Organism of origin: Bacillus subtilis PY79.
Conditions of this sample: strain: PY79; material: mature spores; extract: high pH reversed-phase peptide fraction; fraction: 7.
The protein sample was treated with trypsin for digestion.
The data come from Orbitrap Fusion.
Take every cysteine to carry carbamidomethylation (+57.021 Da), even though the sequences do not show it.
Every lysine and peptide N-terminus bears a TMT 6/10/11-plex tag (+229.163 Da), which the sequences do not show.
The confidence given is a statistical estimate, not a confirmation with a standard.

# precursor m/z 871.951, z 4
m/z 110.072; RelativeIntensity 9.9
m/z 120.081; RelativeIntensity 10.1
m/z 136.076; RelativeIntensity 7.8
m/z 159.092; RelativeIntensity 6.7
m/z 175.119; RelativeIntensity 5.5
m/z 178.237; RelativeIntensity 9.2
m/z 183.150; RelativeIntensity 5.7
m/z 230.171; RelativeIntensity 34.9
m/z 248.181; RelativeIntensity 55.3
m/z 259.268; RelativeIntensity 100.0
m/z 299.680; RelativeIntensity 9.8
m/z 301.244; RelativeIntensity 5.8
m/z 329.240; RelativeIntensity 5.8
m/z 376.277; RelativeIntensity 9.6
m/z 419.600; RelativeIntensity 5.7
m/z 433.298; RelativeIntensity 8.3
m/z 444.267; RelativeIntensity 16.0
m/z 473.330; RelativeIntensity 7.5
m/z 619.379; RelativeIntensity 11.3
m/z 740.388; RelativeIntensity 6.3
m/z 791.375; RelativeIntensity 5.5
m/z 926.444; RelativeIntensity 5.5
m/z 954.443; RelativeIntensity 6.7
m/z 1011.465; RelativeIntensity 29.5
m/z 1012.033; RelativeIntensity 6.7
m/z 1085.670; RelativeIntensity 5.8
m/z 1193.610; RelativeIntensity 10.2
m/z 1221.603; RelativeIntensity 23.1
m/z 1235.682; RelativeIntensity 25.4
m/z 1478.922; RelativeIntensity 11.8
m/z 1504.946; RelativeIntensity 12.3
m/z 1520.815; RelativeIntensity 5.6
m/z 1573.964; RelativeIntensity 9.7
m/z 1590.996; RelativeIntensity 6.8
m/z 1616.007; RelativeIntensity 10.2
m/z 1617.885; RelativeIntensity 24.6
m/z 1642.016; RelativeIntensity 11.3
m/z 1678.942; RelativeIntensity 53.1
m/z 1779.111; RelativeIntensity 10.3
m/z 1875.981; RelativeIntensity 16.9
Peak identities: y1 +K at 376.277; y2 +G at 433.298; y3 +W at 619.379; y10 at 1617.885; y13 +GNS at 1875.981; y14 2+ +F at 1012.033; b5 at 791.375; b6 +Y at 954.443; b7 +G at 1011.465; b9 +PL at 1221.603; a6 at 926.444; a9 at 1193.610; imm F at 120.081; imm Y at 136.076; imm W at 159.092; whole tag at 230.171
Candidate sequences:
* Q[Ammonia-loss]FESSYGPLLQFGNSPAGKDWDWGK (0.35)
* something else (0.65)
Observed mass: 3483.775 Da